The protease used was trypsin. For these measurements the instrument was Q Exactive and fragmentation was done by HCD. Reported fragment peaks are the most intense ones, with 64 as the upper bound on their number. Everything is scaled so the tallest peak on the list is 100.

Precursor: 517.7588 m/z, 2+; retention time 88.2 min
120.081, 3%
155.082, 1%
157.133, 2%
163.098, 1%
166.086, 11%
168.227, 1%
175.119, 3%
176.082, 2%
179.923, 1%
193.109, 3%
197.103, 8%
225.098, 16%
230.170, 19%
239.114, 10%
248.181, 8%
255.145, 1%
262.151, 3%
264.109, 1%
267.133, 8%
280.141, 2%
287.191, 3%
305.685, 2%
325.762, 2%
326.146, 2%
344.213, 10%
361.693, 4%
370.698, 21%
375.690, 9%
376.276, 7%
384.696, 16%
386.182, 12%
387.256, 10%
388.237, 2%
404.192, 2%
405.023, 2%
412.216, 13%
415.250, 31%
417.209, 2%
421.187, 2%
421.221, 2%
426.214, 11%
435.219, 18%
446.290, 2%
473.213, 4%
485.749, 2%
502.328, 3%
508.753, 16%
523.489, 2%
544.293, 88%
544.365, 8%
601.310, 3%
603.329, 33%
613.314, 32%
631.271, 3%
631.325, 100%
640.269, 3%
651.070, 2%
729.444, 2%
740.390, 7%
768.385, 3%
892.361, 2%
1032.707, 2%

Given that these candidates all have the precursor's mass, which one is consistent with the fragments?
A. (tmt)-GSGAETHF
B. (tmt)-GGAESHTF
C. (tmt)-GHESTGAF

B fits best. Matches (b and y ions) = 5 for A, 11 for B and 3 for C.

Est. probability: 99%
Interpreted peaks:
120.081  immonium F
166.086  y1
197.103  int. SH-CO
225.098  int. SH
230.170  whole tag
239.114  int. HT
267.133  y2
287.191  b1
326.146  int. SHT
344.213  b2
375.690  b6-H2O^2+
384.696  b6^2+
386.182  y3-H2O
387.256  a3
404.192  y3
415.250  b3
426.214  b7-H2O^2+
435.219  b7^2+
473.213  y4-H2O
508.753  prec-H2O^2+
544.293  b4
603.329  a5
613.314  b5-H2O
631.325  b5
740.390  a6
768.385  b6